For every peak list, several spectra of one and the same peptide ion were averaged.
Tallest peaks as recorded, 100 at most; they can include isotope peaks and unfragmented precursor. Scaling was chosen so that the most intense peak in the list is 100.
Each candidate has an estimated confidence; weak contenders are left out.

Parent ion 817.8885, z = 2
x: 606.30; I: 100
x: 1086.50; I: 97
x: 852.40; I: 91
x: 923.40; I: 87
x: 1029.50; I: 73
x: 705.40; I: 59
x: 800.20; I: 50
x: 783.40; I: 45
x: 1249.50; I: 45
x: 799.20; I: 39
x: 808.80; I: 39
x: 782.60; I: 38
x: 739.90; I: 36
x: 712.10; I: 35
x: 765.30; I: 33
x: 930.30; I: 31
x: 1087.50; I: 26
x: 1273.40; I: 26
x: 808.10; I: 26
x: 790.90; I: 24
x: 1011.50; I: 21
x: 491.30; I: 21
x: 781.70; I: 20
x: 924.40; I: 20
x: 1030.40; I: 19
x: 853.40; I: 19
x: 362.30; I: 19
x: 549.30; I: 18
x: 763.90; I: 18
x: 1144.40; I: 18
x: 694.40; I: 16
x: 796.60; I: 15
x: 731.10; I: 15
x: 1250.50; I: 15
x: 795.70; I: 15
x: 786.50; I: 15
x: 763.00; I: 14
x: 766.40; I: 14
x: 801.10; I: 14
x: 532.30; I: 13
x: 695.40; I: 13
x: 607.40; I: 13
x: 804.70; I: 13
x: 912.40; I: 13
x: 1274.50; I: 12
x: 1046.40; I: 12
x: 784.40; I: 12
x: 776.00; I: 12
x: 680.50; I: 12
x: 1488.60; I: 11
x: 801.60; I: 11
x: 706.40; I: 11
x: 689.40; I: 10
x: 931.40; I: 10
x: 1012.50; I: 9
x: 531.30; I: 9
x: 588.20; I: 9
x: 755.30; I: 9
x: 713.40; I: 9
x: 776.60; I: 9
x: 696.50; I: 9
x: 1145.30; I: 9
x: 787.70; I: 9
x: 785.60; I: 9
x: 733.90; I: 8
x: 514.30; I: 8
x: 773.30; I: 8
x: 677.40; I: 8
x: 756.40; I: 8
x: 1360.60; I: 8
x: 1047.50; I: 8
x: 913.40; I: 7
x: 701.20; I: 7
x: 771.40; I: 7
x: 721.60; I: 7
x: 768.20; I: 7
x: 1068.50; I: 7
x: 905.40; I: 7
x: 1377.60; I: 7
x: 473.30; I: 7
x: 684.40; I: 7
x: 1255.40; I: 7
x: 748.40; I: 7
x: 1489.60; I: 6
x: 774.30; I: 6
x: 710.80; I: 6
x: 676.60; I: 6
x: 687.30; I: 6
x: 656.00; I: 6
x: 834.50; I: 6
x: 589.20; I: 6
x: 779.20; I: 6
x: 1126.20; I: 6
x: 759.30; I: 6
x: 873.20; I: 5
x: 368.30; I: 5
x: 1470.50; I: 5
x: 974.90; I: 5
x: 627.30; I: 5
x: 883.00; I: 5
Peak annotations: 362.30 -> y3 +SQK; 491.30 -> y4 +E; 606.30 -> y5 +D; 705.40 -> y6 +V; 852.40 -> y7 +F; 923.40 -> y8 +A; 1086.50 -> y9 +Y; 1249.50 -> y10 +Y; 1377.60 -> y11 +Q; 689.40 -> y11^2+; 739.90 -> y12^2+ +T; 549.30 -> b5; 712.10 -> b6 +Y; 783.40 -> b7 +A; 930.30 -> b8 +F; 1029.50 -> b9 +V; 1144.40 -> b10 +D; 1273.40 -> b11 +E; 1488.60 -> b13 +SQ; 473.30 -> y4-H2O; 588.20 -> y5-H2O; 687.30 -> y6-H2O; 834.50 -> y7-H2O; 905.40 -> y8-H2O; 1068.50 -> y9-H2O; 368.30 -> b4-H2O; 531.30 -> b5-H2O; 532.30 -> b5-NH3; 694.40 -> b6-H2O; 765.30 -> b7-H2O; 912.40 -> b8-H2O; 1011.50 -> b9-H2O; 1470.50 -> b13-H2O; 684.40 -> a6; 808.80 -> prec-H2O^2+; 607.40 -> y5 13C; 706.40 -> y6 13C; 766.40 -> b7-H2O 13C; 784.40 -> b7 13C; 853.40 -> y7 13C; 924.40 -> y8 13C; 931.40 -> b8 13C; 1030.40 -> b9 13C; 1087.50 -> y9 13C; 1145.30 -> b10 13C; 1250.50 -> y10 13C; 1274.50 -> b11 13C; 1489.60 -> b13 13C
Best match: GVTQYYAFVDESQK
Probability correct: 0.99
Chemical formula: C74H107N17O25 | Matched intensity: 67% | Protein: Putative ATP-dependent RNA helicase ste13 (ste13, Q09181)

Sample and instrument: Derived from Schizosaccharomyces pombe. Spectra were acquired by CID fragmentation. Expect fragment mass errors of up to 0.5 m/z.